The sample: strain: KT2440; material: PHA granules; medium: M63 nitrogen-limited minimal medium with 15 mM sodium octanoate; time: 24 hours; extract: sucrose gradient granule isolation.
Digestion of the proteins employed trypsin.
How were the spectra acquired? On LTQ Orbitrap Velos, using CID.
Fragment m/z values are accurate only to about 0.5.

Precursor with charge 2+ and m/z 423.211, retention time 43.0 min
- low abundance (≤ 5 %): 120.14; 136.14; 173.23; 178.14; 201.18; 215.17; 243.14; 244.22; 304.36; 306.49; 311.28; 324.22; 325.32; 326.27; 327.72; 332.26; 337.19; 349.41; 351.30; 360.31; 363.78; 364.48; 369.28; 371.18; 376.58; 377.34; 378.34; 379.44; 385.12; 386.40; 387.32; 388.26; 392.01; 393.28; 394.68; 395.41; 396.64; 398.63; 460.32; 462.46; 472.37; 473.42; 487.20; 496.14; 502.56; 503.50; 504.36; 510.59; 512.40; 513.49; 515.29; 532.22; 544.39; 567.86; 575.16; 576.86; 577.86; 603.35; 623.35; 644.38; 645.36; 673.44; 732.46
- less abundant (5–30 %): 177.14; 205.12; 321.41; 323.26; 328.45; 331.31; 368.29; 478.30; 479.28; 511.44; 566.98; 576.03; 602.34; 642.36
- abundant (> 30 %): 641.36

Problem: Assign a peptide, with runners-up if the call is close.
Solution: GFYFSPK
Reliability: 98%

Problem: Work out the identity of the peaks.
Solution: immonium F at 120.14; immonium Y at 136.14; a_2 at 177.14; b_2 at 205.12; y_5 2+ at 321.41; y_3 at 331.31; b_3 at 368.29; b_3 isotope at 369.28; y_4 at 478.30; y_4 isotope at 479.28; b_4 at 515.29; b_5 at 602.34; b_5 isotope at 603.35; y_5 at 641.36; y_5 isotope at 642.36

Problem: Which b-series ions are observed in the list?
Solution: b2, b3, b4 and b5.